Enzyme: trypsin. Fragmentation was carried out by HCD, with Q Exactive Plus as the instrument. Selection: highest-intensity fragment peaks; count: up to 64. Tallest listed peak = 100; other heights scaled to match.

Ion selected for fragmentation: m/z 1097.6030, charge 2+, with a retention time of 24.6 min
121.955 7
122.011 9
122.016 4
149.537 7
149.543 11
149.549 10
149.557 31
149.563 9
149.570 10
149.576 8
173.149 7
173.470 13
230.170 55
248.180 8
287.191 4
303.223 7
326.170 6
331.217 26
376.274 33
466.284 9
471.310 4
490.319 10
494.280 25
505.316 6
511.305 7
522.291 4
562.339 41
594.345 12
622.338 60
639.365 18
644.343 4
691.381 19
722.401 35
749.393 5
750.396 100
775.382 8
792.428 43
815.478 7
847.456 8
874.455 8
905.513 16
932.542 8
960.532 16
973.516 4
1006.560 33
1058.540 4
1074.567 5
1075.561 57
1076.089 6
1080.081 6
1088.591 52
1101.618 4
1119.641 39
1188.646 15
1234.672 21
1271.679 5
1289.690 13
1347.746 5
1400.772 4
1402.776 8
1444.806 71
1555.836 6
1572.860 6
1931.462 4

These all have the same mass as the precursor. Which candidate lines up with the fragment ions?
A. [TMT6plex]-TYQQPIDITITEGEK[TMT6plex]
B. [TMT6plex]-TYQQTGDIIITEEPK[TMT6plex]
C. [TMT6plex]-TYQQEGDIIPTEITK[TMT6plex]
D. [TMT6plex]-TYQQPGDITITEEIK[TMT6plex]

A, namely [TMT6plex]-TYQQPIDITITEGEK[TMT6plex].

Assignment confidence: 99%
Peaks accounted for: {"376.274": "y1 +K[TMT6plex]", "505.316": "y2 +E", "562.339": "y3 +G", "691.381": "y4 +E", "792.428": "y5 +T", "905.513": "y6 +I", "1006.560": "y7 +T", "1119.641": "y8 +I", "1234.672": "y9 +D", "1347.746": "y10 +I", "1444.806": "y11 +P", "1572.860": "y12 +Q", "331.217": "b1 +[TMT6plex]-T", "494.280": "b2 +Y", "622.338": "b3 +Q", "750.396": "b4 +Q", "847.456": "b5 +P", "960.532": "b6 +I", "1075.561": "b7 +D", "1188.646": "b8 +I", "1289.690": "b9 +T", "1402.776": "b10 +I", "1555.836": "y12-NH3", "1058.540": "b7-NH3", "1271.679": "b9-H2O", "303.223": "a1", "466.284": "a2", "594.345": "a3", "722.401": "a4", "932.542": "a6", "1088.591": "precursor-H2O 2+", "326.170": "PID internal", "230.170": "whole tag"}